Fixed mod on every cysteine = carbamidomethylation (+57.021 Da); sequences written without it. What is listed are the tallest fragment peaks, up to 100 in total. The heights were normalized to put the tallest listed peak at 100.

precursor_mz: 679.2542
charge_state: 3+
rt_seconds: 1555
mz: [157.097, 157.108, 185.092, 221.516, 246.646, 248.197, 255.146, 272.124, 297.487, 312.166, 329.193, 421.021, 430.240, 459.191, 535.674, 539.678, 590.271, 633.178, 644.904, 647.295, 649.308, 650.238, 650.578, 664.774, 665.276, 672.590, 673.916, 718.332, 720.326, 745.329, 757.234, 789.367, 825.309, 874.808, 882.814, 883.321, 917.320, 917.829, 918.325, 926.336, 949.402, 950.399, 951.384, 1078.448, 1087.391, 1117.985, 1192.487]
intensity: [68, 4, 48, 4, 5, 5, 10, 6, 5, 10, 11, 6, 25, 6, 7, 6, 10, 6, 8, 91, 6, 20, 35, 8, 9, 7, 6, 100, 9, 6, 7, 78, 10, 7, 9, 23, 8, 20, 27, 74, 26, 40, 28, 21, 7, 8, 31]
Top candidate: SPSDCCHNQ(deam)CAAGCTGPR (confidence 75%); SPSDCCHN(deam)QCAAGCTGPR (confidence 20%)
Protein match: Epidermal growth factor receptor (EGFR, P00533); Protein positions: 227-244; Precursor neutral mass: 2034.741 Da
Matched peaks (best match): 157.10 is a2, 157.11 is y1-H2O, 185.09 is b2, 255.15 is y2-NH3, 272.12 is b3, 312.17 is y3-NH3, 329.19 is y3, 430.24 is y4, 535.67 is b9-NH3^2+, 590.27 is y5, 647.30 is y6, 665.28 is y12^2+, 718.33 is y7, 789.37 is y8, 825.31 is y14^2+, 882.81 is y15^2+, 917.32 is y16-H2O^2+, 917.83 is y16-NH3^2+, 918.33 is y16-NH3^2+ M+1, 926.34 is y16^2+, 949.40 is y9, 1078.45 is y10, 1192.49 is y11

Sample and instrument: The biological material was derived from Homo sapiens. Digest: trypsin. For these spectra the fragmentation method was HCD.